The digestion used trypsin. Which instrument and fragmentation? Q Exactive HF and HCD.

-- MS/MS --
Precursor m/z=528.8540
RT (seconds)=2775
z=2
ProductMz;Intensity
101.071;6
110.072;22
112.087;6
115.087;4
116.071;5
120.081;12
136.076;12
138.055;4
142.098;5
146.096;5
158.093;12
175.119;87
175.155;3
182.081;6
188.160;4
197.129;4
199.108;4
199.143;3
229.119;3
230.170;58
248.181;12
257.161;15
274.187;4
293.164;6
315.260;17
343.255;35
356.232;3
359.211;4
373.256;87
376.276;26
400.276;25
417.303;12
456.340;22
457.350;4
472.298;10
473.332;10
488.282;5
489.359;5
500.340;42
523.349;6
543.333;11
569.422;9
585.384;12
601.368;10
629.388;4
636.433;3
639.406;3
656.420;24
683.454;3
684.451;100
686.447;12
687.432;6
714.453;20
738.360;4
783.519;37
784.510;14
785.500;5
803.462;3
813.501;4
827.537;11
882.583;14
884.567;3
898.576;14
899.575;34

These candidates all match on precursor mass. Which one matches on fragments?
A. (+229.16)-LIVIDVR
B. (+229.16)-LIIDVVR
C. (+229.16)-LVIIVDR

Chosen: B ((+229.16)-LIIDVVR). Matched b and y fragment ions: 8 for A, 12 for B and 4 for C.

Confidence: very strong
Peak labels: 112.087 (R-NH3 immonium) | 158.093 (y1-NH3) | 175.119 (y1) | 199.143 (int. VV) | 229.119 (int. ID) | 230.170 (intact tag) | 257.161 (y2-NH3) | 274.187 (y2) | 315.260 (a1) | 343.255 (b1) | 356.232 (y3-NH3) | 373.256 (y3) | 456.340 (b2) | 488.282 (y4) | 569.422 (b3) | 601.368 (y5) | 684.451 (b4) | 714.453 (y6) | 783.519 (b5) | 882.583 (b6)